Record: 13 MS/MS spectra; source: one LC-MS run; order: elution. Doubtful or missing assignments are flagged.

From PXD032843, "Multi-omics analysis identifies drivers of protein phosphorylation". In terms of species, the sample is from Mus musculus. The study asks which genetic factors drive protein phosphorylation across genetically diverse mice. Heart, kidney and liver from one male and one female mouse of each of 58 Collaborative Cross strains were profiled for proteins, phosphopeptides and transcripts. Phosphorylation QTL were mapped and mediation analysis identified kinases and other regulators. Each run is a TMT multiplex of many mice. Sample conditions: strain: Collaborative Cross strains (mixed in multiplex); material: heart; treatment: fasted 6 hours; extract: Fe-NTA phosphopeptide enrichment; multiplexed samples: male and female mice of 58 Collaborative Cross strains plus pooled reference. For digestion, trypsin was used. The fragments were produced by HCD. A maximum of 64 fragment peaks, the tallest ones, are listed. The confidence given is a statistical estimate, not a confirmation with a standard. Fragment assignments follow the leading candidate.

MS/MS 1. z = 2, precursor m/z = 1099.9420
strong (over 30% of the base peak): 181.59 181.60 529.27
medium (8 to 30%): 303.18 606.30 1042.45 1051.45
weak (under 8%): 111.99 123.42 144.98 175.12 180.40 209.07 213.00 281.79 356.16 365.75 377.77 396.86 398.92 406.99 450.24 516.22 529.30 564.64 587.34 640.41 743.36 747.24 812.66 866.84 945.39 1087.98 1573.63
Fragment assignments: y1 (175.12), y2 (303.18), y4 (529.27), y8 (945.39), b3 (606.30), b4 (743.36)
Peptide call: (tmtpro)-EGDHSS(ph)QEGDEDPEQR
Reliability: 0.45
Competing matches: (tmtpro)-EGDHS(ph)SQEGDEDPEQR 0.45
The peaks do not settle the modification site.

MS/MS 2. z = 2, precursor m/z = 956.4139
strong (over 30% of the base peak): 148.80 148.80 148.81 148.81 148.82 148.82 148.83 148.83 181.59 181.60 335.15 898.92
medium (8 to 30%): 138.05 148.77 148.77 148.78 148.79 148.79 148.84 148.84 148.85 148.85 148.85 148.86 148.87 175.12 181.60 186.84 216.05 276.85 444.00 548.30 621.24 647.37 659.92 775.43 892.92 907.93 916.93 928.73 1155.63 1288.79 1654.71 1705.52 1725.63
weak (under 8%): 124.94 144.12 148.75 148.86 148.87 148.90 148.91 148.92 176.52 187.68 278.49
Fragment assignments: y1 (175.12), y2 (335.15), y5 (621.24), b2 (548.30), b3 (647.37), b4 (775.43)
Peptide call: (tmtpro)-ENVQYS(ph)SVNGDC(cam)R
Reliability: 0.60
Competing matches: (tmtpro)-ENVQYSS(ph)VNGDC(cam)R 0.25; (tmtpro)-ENVQY(ph)SSVNGDC(cam)R 0.15
The peaks do not settle the modification site.

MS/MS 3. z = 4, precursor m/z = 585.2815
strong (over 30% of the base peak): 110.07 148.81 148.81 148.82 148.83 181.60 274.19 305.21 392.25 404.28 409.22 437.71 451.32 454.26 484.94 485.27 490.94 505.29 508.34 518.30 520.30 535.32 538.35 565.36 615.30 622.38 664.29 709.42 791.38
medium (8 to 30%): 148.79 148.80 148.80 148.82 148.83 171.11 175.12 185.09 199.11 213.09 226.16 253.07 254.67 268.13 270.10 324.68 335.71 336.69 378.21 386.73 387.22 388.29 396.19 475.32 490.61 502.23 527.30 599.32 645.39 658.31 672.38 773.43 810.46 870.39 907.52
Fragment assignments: y1 (451.32), y1^2 (226.16), y2 (508.34), y2^2 (254.67), y3 (565.36), y4 (622.38), y5 (709.42), y6 (810.46), y7 (907.52), y7^2 (454.26), b1 (392.25), b2 (520.30), b5-H3PO4 (791.38), whole tag (305.21)
Peptide call: (tmtpro)-SQS(ph)SDTEQPSPTSGGGK(tmtpro)
Reliability: 0.60
Competing matches: (tmtpro)-SQSS(ph)DTEQPSPTSGGGK(tmtpro) 0.35
The peaks do not settle the modification site.

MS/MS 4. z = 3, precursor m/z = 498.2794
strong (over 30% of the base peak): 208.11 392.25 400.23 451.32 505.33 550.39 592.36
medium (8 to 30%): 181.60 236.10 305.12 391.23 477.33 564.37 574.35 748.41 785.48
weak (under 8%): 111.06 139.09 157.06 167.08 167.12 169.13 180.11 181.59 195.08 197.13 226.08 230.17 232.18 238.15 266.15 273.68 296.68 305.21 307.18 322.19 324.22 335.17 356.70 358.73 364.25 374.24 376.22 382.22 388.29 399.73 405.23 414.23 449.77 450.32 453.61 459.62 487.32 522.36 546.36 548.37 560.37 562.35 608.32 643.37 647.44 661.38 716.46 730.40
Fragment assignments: y1 (451.32), y2 (550.39), y3 (647.44), y3^2 (324.22), b1 (392.25), b2 (505.33), b3 (592.36), y4-H3PO4 (716.46), y4-H3PO4^2 (358.73), b2-H2O (487.32), b3-H2O (574.35), b4-H2O (661.38), b5-H3PO4 (748.41), a1 (364.25), a2 (477.33), a3 (564.37), int. PV-CO (169.13), int. PV (197.13), whole tag (305.21)
Peptide call: (tmtpro)-SLSSS(ph)PVK(tmtpro)
Reliability: 0.98

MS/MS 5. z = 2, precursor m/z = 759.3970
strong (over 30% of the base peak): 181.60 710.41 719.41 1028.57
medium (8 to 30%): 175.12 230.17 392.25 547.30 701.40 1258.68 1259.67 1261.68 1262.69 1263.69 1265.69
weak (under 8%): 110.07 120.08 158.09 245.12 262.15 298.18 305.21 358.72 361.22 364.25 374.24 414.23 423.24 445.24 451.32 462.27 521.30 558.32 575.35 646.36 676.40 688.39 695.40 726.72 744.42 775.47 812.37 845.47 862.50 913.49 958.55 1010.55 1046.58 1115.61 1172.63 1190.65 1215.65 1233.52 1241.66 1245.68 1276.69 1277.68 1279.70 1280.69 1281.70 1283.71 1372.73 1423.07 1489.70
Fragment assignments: y1 (175.12), y2 (262.15), y3 (361.22), y4 (462.27), y5 (575.35), y6 (676.40), y7 (775.47), y8 (862.50), b1 (392.25), y1-NH3 (158.09), y2-NH3 (245.12), y4-NH3 (445.24), y8-NH3^2 (423.24), y10-H3PO4 (1028.57), b3-H3PO4 (558.32), b5-H3PO4 (744.42), b6-H3PO4 (845.47), b7-H3PO4 (958.55), a1 (364.25), prec-H3PO4^2 (710.41), whole tag (305.21)
Peptide call: (tmtpro)-SPS(ph)SVTLTVSR
Reliability: 0.85
Competing matches: (tmtpro)-S(ph)PSSVTLTVSR 0.15
The peaks do not settle the modification site.

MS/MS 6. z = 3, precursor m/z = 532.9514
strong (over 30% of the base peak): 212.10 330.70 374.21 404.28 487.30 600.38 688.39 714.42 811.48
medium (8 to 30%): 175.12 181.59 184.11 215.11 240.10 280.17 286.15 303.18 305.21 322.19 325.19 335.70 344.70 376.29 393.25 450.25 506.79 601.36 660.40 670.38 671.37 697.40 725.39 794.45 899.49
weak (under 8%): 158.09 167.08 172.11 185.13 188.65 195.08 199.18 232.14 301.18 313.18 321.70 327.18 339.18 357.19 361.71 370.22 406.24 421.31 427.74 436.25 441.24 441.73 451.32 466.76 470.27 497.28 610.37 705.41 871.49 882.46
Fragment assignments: y1 (175.12), y2 (232.14), y3 (303.18), y4 (374.21), y5 (487.30), y6 (600.38), y7 (714.42), y8 (811.48), y8^2 (406.24), b1 (404.28), y1-NH3 (158.09), y2-NH3 (215.11), y3-NH3 (286.15), y4-NH3 (357.19), y5-NH3 (470.27), y7-NH3 (697.40), y8-NH3 (794.45), y9-NH3^2 (441.24), b3-H3PO4 (601.36), b4-H3PO4 (688.39), b6-H3PO4 (899.49), a1 (376.29), int. PN-CO (184.11), int. LA (185.13), int. PN (212.10), int. LAAG (313.18), int. PNL (325.19), whole tag (305.21)
Peptide call: (tmtpro)-VQS(ph)SPNLLAAGR
Reliability: 0.80
Competing matches: (tmtpro)-VQSS(ph)PNLLAAGR 0.15
The peaks do not settle the modification site.

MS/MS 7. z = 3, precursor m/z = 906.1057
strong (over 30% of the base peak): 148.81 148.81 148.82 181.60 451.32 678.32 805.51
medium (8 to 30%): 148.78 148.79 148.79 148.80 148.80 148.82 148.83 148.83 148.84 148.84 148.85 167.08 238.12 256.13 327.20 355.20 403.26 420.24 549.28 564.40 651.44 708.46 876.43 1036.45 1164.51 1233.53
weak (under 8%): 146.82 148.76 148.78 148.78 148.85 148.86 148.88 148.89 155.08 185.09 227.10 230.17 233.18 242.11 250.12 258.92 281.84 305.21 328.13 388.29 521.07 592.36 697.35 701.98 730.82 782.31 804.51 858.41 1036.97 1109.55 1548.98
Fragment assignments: y1 (451.32), y2 (564.40), y3 (651.44), y4 (708.46), y5 (805.51), y5^2 (403.26), b1 (420.24), b2 (549.28), b3 (678.32), b5 (876.43), b6 (1036.45), b7 (1164.51), b5-H2O (858.41), b8-H3PO4 (1233.53), int. PSA-H2O (238.12), int. PGS (242.11), int. PSA (256.13), int. PSAV (355.20), whole tag (305.21)
Peptide call: (tmtpro)-DEEPTC(cam)QS(ph)PEPSAVPGSLK(tmtpro)
Reliability: 0.80
Competing matches: (tmtpro)-DEEPTC(cam)QSPEPS(ph)AVPGSLK(tmtpro) 0.15
The peaks do not settle the modification site.

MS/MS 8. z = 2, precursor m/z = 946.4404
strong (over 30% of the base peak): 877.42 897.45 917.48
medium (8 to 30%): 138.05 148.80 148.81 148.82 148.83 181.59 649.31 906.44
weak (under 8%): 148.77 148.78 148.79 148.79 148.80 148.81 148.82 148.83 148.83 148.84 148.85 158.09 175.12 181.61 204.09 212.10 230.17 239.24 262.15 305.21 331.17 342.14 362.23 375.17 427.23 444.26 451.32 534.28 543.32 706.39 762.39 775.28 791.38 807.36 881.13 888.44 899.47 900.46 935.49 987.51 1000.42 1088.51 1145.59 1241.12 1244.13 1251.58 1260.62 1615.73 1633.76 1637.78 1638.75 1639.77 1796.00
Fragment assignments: y1 (175.12), y2 (262.15), b1 (362.23), b3 (534.28), b4 (649.31), b5 (762.39), b6 (877.42), b8 (1088.51), b9 (1251.58), y1-NH3 (158.09), y3-H3PO4 (331.17), y4-H3PO4 (444.26), y5-H3PO4 (543.32), y6-H3PO4 (706.39), y8-H3PO4 (917.48), y10-H3PO4 (1145.59), y11-H3PO4 (1260.62), prec-H3PO4^2 (897.45), int. PN (212.10), int. PNY (375.17), whole tag (305.21)
Peptide call: (tmtpro)-GGDDLDPNYVLS(ph)SR
Reliability: 0.95

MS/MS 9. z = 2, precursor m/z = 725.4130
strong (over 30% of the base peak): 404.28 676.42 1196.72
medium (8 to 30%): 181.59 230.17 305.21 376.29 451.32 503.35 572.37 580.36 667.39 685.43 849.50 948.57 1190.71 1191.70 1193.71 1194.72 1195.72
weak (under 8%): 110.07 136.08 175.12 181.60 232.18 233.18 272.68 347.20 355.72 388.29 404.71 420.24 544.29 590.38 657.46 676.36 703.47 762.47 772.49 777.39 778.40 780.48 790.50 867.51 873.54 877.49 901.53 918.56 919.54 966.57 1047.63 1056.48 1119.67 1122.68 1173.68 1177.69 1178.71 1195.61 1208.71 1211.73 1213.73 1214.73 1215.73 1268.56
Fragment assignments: y1 (451.32), y2 (580.36), y3 (667.39), y4 (780.48), b1 (404.28), b2 (503.35), y4-H2O (762.47), y5-H3PO4 (849.50), y6-H3PO4 (948.57), b3-H3PO4 (572.37), b5-H3PO4 (772.49), b6-H3PO4 (901.53), a1 (376.29), prec-H3PO4^2 (676.42), whole tag (305.21)
Peptide call: (tmtpro)-VVS(ph)LSEK(tmtpro)
Reliability: 0.85
Competing matches: (tmtpro)-VVSLS(ph)EK(tmtpro) 0.15
The peaks do not settle the modification site.

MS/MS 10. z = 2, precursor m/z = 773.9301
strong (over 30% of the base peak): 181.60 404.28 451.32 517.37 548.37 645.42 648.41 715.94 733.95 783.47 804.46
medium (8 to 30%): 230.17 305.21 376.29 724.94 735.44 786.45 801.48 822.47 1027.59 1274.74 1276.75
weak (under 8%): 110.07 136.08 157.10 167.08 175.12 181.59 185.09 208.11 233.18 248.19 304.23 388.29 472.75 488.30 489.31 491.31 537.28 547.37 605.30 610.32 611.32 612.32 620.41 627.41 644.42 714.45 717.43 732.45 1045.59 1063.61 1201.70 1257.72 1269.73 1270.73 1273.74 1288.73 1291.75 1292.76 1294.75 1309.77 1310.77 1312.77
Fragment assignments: y1 (451.32), y2 (548.37), y3 (645.42), b1 (404.28), b2 (517.37), b3 (648.41), b4 (735.44), y3-H2O (627.41), y4-H3PO4 (714.45), y5-H3PO4 (801.48), y7-H3PO4 (1045.59), b4-H2O (717.43), b5-H3PO4 (804.46), a1 (376.29), a3 (620.41), prec-H3PO4^2 (724.94), whole tag (305.21)
Peptide call: (tmtpro)-VLMSS(ph)PPK(tmtpro)
Reliability: 0.95

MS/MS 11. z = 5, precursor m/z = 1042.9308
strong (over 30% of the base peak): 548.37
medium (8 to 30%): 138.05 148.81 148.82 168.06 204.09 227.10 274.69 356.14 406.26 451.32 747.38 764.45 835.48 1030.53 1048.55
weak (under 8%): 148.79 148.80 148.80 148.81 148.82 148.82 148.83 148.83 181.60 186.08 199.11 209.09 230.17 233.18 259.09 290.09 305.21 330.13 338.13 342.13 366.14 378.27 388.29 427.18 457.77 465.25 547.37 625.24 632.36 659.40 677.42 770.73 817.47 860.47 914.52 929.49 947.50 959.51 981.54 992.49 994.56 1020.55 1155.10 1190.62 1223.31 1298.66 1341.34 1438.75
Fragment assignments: y1 (451.32), y2 (548.37), y2^2 (274.69), y3 (677.42), y4 (764.45), y5 (835.48), y8 (1190.62), b1 (406.26), b3 (632.36), b4 (747.38), b5 (860.47), b6 (947.50), b7 (1048.55), b13^2 (981.54), y3-H2O (659.40), y5-H2O (817.47), b6-H2O (929.49), b7-H2O (1030.53), a1 (378.27), a7 (1020.55), int. TP (199.11), int. PE-H2O (209.09), int. PE (227.10), int. EE (259.09), int. EEA (330.13), int. EPE-H2O (338.13), int. PED (342.13), int. EPE (356.14), int. PEEA (427.18), int. PPEGTK(tmtpro) (914.52), whole tag (305.21)
Peptide call: (tmtpro)-TPEDISTPPEGTK(tmtpro)PC(cam)LQTPVTSERGS(ph)PIVQEPEEASEPK(tmtpro)
Reliability: 0.50
Competing matches: (tmtpro)-TPEDISTPPEGTK(tmtpro)PC(cam)LQT(ph)PVTSERGSPIVQEPEEASEPK(tmtpro) 0.20; (tmtpro)-TPEDISTPPEGTK(tmtpro)PC(cam)LQTPVTS(ph)ERGSPIVQEPEEASEPK(tmtpro) 0.10; (tmtpro)-TPEDISTPPEGTK(tmtpro)PC(cam)LQTPVT(ph)SERGSPIVQEPEEASEPK(tmtpro) 0.05
The peaks do not settle the modification site.

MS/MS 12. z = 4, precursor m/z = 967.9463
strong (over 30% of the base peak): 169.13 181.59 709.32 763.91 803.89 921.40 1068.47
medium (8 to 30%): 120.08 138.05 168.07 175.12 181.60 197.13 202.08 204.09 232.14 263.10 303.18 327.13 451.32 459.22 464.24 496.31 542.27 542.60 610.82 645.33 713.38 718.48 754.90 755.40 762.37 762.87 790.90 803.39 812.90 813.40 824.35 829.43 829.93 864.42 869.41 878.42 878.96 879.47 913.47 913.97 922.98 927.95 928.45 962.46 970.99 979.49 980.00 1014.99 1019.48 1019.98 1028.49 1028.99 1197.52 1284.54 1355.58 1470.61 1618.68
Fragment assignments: y1 (175.12), y2 (232.14), y3 (303.18), y6 (709.32), y7 (824.35), y8 (921.40), y9 (1068.47), y10 (1197.52), y11 (1284.54), y12 (1355.58), y13 (1470.61), b5^2 (610.82), b8^2 (762.37), b9^2 (812.90), b10^2 (878.42), b11^2 (927.95), b13^2 (1028.49), b4-H3PO4^2 (496.31), b6-H2O^2 (645.33), b8-H3PO4^2 (713.38), b9-H3PO4^2 (763.91), b9-H2O^2 (803.89), b10-H3PO4^2 (829.43), b10-H2O^2 (869.41), b11-H3PO4^2 (878.96), b12-H2O^2 (962.46), b13-H3PO4^2 (979.49), b13-H2O^2 (1019.48), b13-NH3^2 (1019.98), int. PV-CO (169.13), int. PV (197.13), int. SN (202.08), int. FD (263.10), int. PDN (327.13), int. PVFD (459.22), F immonium (120.08), b8^2 13C (762.87), b9^2 13C (813.40), b10-H3PO4^2 13C (829.93), b11-H3PO4^2 13C (879.47), b11^2 13C (928.45), b13-H3PO4^2 13C (980.00), b13^2 13C (1028.99)
Peptide call: (tmtpro)-K(tmtpro)GS(ph)QMSTDTMVSNPVFDASEFPDNYEAGR
Reliability: 0.98

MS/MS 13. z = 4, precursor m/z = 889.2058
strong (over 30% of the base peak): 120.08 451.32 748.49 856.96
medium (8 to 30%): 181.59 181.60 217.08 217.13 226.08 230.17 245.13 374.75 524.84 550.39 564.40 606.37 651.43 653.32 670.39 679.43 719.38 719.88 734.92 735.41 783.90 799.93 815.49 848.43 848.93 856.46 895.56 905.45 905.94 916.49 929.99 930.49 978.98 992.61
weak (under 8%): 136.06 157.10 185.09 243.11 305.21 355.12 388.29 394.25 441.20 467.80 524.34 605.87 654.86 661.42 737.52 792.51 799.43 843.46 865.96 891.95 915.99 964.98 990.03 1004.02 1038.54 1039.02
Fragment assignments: y1 (451.32), y2 (564.40), y3 (651.43), y4 (748.49), y4^2 (374.75), y5 (895.56), y6 (992.61), y11^2 (799.43), y13^2 (929.99), b1 (737.52), b5^2 (654.86), b6^2 (719.38), b7^2 (783.90), b8^2 (848.43), b9^2 (905.45), b10^2 (978.98), b3-H3PO4^2 (467.80), b4-H3PO4^2 (524.34), b5-H3PO4^2 (605.87), b6-H3PO4^2 (670.39), b7-H3PO4^2 (734.92), b9-H3PO4^2 (856.46), int. PS-CO (157.10), int. PS (185.09), int. SE (217.08), int. PF-CO (217.13), int. NQ (243.11), int. PF (245.13), F immonium (120.08), whole tag (305.21), b5-H3PO4^2 13C (606.37), b7-H3PO4^2 13C (735.41), b9-H3PO4^2 13C (856.96), b9^2 13C (905.94), y13^2 13C (930.49)
Peptide call: (tmtpro)-K(tmtpro)QS(ph)LYEEENFFSENQPFPSLK(tmtpro)
Reliability: 0.99